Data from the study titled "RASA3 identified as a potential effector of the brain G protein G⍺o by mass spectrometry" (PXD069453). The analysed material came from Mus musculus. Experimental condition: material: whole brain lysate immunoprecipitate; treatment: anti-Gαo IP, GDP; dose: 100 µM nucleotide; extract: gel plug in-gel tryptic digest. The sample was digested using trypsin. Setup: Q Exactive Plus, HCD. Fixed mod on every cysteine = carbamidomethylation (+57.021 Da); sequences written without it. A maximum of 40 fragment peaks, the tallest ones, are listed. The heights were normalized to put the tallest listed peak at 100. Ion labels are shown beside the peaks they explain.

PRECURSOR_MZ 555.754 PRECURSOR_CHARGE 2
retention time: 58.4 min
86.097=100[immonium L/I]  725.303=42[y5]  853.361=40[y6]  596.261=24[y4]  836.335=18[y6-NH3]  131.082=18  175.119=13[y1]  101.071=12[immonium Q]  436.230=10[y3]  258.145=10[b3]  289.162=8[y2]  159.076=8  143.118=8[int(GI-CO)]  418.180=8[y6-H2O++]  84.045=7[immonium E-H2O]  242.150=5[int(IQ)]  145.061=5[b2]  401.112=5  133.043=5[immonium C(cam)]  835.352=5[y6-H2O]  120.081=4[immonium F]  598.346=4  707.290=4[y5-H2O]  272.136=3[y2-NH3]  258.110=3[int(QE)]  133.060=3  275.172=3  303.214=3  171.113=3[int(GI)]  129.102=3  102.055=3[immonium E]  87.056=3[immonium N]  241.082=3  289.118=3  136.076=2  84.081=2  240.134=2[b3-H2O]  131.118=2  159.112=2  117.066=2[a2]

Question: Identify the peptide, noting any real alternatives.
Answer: SGIQECFNR
Estimated confidence: 0.99